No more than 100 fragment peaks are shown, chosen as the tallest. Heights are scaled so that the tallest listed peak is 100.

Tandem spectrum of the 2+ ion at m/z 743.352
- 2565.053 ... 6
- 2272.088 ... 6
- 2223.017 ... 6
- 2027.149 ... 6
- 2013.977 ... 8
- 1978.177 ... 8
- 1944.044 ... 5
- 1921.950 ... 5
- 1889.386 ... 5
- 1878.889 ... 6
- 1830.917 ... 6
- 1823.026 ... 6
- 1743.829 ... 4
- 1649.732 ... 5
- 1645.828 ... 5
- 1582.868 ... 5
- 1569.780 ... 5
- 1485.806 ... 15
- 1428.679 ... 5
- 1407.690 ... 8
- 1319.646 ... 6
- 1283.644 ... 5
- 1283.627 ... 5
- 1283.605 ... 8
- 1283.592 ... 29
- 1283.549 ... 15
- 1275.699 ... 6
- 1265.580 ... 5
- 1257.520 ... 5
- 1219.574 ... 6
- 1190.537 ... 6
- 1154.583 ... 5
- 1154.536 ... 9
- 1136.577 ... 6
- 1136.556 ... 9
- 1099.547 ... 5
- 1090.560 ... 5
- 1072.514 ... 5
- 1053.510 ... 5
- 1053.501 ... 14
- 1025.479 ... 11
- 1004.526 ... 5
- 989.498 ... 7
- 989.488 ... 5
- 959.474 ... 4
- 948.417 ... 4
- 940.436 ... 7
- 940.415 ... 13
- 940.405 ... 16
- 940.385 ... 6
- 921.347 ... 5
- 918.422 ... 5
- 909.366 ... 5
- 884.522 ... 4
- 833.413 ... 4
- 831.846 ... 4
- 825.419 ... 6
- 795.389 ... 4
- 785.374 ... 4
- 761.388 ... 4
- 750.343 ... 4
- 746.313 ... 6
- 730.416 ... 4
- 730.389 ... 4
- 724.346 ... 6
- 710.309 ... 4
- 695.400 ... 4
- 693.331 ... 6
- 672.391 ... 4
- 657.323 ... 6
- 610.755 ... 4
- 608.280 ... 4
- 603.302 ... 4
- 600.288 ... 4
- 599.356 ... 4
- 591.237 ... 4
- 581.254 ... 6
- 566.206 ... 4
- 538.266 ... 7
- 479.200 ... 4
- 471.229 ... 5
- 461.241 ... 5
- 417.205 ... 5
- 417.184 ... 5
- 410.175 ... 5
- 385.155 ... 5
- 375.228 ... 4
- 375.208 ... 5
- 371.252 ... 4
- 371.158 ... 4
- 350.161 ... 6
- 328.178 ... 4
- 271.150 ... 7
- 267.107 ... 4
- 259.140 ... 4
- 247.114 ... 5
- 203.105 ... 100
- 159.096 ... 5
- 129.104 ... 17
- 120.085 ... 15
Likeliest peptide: KM(+15.99)VYWTDITEPS (confident, 99%)
Explained intensity: 29%
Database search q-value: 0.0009
From protein: Nidogen-1 (NID1, P14543)
Organism: Homo sapiens
Observed mass: 1484.689 Da
Residues whose order the peaks leave open: K1-V3, T6-D7, P11-S12
Ions assigned: y2 = 203.11 | b3 = 375.21 | M(+15.99)VY internal = 410.18 | b4 = 538.27 | b5 = 724.35 | b7 = 940.42 | y8 = 948.42 | b8-64 = 989.50 | b8 = 1053.51 | b9-18 = 1136.56 | b9 = 1154.54 | b10-18 = 1265.58 | b10 = 1283.59

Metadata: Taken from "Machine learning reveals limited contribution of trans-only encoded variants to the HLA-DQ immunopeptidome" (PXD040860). Derived from Homo sapiens. Measurement was carried out with no protease digestion. MS instrument: TripleTOF 5600.